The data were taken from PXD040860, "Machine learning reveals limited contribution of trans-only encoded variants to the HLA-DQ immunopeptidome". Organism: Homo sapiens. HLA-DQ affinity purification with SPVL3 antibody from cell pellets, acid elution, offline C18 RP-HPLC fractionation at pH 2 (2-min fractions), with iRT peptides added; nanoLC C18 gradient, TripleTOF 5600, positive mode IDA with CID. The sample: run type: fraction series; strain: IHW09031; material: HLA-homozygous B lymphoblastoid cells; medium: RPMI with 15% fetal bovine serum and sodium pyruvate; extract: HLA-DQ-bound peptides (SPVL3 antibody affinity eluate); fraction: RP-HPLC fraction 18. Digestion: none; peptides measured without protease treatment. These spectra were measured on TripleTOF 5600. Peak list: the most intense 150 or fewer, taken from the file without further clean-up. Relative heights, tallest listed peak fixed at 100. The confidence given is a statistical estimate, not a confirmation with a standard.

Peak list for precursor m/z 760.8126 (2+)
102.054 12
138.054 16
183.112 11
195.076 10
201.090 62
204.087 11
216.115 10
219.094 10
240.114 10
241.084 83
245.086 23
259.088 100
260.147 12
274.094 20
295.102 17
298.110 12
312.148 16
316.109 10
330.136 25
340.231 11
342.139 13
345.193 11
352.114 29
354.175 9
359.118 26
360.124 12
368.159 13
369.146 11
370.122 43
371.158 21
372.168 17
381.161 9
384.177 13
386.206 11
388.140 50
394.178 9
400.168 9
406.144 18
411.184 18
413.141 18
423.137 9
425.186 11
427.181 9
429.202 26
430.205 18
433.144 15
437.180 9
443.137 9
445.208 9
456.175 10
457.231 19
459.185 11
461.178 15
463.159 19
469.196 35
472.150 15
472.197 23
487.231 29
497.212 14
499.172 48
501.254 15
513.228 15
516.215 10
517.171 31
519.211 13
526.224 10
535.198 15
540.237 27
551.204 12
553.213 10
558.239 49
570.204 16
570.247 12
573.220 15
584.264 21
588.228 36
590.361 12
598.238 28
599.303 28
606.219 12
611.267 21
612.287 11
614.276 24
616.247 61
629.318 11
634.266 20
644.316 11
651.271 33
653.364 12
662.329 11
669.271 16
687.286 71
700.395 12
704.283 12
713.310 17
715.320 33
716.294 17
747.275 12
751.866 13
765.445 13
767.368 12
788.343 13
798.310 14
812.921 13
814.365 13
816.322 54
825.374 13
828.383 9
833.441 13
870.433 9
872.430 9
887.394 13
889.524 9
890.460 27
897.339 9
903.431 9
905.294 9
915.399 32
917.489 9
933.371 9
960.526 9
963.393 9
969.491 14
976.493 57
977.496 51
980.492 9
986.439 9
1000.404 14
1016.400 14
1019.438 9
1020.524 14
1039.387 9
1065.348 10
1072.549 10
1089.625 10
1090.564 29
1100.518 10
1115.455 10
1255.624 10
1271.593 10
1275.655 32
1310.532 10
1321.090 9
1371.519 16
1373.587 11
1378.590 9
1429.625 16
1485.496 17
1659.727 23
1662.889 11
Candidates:
  EEEEVAEVEEEEA (confidence 90%)
PTMs: none; Monoisotopic mass: 1519.6050 Da; Precursor error: +3.7 ppm; Explained intensity: 31%; Residues the ladder does not order: E12-A13
Assigned peaks: a1 102.054, y2-H2O 201.090, y2 219.094, b2-H2O 241.084, b2 259.088, y3-H2O 330.136, b3-H2O 370.122, b3 388.140, internal EEVA 429.202, y4-H2O 459.185, b4-H2O 499.172, b4 517.171, y5-H2O 588.228, b5-H2O 598.238, y5 606.219, b5 616.247, b6-H2O 669.271, b6 687.286, b7-H2O 798.310, b7 816.322, y8-H2O 887.394, b8 915.399, y9-H2O 986.439, y10-H2O 1115.455, y12-H2O 1373.587